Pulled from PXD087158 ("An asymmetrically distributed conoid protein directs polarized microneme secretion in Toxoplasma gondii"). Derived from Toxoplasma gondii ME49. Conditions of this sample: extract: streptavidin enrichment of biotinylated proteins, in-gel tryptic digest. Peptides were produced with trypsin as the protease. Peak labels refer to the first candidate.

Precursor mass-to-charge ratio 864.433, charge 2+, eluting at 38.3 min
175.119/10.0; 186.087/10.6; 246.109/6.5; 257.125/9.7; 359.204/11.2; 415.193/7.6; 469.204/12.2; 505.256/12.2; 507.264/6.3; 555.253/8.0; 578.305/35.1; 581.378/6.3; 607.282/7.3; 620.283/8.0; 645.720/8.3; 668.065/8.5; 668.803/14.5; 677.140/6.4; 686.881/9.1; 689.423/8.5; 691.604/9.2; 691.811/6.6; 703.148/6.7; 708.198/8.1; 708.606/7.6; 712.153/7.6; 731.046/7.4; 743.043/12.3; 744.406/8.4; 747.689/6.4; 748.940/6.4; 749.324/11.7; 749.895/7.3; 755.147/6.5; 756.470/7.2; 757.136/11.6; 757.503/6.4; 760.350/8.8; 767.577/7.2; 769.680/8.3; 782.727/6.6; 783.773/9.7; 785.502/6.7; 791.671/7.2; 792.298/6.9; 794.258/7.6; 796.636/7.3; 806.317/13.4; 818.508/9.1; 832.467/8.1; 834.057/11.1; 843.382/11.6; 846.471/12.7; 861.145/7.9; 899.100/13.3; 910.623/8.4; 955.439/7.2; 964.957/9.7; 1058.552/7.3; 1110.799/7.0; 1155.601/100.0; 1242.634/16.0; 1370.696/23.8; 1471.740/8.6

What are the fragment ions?
* 175.119 = y1
* 359.204 = y3
* 846.471 = y8
* 1058.552 = y10
* 1155.601 = y11
* 578.305 = y11(2+)
* 1242.634 = y12
* 1370.696 = y14
* 1471.740 = y15
* 186.087 = b2
* 257.125 = b3
* 415.193 = b5
* 469.204 = b6-17
* 555.253 = b7-18

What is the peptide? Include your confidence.
ANATGASPPDSLSLSPSR
Confidence: 0.99
Competing matches: -

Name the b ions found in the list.
b2, b3 and b5.

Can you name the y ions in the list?
y1, y3, y8, y10, y11, y12, y14 and y15.